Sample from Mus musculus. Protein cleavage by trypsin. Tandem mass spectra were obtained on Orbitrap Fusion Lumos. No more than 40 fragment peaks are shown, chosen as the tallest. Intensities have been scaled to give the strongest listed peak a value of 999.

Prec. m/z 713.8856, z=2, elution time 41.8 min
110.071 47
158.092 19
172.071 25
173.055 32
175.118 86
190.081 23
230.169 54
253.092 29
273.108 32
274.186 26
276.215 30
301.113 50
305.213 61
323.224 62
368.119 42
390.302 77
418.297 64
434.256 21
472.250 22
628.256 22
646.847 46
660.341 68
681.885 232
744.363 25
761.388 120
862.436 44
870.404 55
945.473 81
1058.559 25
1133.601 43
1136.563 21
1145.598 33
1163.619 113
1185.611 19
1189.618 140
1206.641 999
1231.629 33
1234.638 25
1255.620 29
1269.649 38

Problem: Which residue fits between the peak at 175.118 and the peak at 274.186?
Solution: A difference of 99.068 is observed; it matches valine (V), residue mass 99.068.

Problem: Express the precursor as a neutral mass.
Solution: Computed: 1425.757 Da. Method: (m/z − 1.00728) × 2.

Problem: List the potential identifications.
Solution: [TMTpro]-LM[Oxidation]TTGNNTVR
Reliability: 99%

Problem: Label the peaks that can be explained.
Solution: {"158.092": "y1-NH3+", "175.118": "y1+", "274.186": "y2+", "305.213": "intact tag", "390.302": "a1+", "418.297": "b1+", "472.250": "y4-NH3+", "660.341": "y6+", "681.885": "precursor-CH4SO++", "744.363": "y7-NH3+", "761.388": "y7+", "862.436": "y8+", "945.473": "y9-CH4SO+", "1136.563": "b8-NH3+", "1234.638": "b9-H2O+"}

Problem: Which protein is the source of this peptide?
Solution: Ubiquitin-conjugating enzyme E2 Z (Ube2z, Q3UE37), residues 169 to 178.

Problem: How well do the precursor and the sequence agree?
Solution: m/z (calc) = 713.8858; error = -0.3 ppm.